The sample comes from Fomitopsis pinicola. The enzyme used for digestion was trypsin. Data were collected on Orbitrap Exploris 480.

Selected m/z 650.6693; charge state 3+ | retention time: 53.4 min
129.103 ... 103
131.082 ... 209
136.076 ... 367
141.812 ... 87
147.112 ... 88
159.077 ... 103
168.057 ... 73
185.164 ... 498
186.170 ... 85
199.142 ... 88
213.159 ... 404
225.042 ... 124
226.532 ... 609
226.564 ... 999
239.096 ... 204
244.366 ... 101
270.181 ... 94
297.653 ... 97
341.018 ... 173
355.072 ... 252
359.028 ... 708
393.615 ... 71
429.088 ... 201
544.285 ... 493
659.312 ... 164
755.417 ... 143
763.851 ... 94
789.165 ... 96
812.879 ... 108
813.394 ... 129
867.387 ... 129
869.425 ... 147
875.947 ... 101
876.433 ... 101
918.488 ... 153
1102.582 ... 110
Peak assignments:
| m/z | ion |
|---|---|
| 544.285 | y5 |
| 659.312 | y6 +D |
| 812.879 | y15^2+ |
| 869.425 | y16^2+ +I |
| 213.159 | b2 +VI |
| 185.164 | a2 |
| 186.170 | a2 13C |
Possible sequences:
1. VIIVTGDEDHLVDPANSR: toss-up
Observed mass: 1948.986 Da